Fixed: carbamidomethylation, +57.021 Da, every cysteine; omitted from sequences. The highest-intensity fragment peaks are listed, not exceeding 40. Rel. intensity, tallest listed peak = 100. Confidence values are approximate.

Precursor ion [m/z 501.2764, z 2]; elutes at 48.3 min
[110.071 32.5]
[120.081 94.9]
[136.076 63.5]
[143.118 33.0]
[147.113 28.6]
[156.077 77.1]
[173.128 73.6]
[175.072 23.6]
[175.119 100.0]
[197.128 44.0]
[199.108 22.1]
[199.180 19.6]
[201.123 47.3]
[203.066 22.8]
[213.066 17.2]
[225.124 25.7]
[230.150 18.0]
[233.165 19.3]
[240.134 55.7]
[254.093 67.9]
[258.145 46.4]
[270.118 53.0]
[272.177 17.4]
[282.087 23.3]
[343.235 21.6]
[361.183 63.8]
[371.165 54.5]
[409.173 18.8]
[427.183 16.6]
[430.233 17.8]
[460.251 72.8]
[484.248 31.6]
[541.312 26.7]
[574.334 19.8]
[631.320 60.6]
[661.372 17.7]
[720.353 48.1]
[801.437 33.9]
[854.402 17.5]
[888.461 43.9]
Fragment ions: imm(H) = 110.071 | imm(F) = 120.081 | y1 = 156.077 | a2 = 173.128 | b2 = 201.123 | a3 = 230.150 | b3-18 = 240.134 | b3 = 258.145 | y2 = 270.118 | y3 = 371.165 | y4 = 484.248 | y5 = 631.320 | y7 = 801.437 | y8 = 888.461
Sequence: ISGIFLTNH
Conf.: 99%
Mods: none
Calculated mass: 1000.5342 Da
Mass error: +4.1 ppm
Matched intensity: 45%
Bond coverage: 8 of 8
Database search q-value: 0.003
Species: Homo sapiens
Specificity: one end was not made by the enzyme

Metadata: The biological material was derived from Homo sapiens. Sample conditions: strain: ARPE-19; material: late endosomes; genotype: wild type. Proteins were cut into peptides with trypsin. MS used: Q Exactive HF.